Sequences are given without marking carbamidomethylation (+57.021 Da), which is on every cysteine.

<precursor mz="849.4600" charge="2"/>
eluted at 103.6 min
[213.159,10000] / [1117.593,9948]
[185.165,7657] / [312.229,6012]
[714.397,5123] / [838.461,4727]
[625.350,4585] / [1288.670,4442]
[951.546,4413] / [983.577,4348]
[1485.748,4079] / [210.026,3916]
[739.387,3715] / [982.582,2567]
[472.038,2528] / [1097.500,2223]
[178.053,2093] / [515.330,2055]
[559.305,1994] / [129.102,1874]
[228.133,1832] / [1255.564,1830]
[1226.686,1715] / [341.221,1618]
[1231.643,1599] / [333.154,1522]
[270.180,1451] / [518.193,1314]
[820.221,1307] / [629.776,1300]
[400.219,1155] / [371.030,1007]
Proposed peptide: VLSGDFQIVNPHMLK
Confidence: highly likely
Elemental formula: C77H124N20O21S; Monoisotopic mass: 1696.8971 Da; Bond coverage: 6 of 14; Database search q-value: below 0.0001; Protein: Ribonucleoside-diphosphate reductase large subunit (rnr-1, Q03604); Protein positions: 635-649; Precursor neutral mass: 1696.905 Da; Residues whose order the peaks leave open: V1-L2, S3-D5, F6-Q7, P11-K15
Identified fragments: 129.10 [y1-H2O], 185.17 [a2], 213.16 [b2], 341.22 [internal QIV], 625.35 [y5], 739.39 [y6], 838.46 [y7], 951.55 [y8], 1226.69 [y10], 1485.75 [y13]

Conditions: Sample organism: Caenorhabditis elegans. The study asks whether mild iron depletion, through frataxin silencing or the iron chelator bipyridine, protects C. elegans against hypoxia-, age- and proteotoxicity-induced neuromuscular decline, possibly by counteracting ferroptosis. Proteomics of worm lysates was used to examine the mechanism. Conditions of this sample: material: whole worms; extract: tryptic digest of worm lysate. For digestion, trypsin was used. What were the spectra measured on? Q Exactive.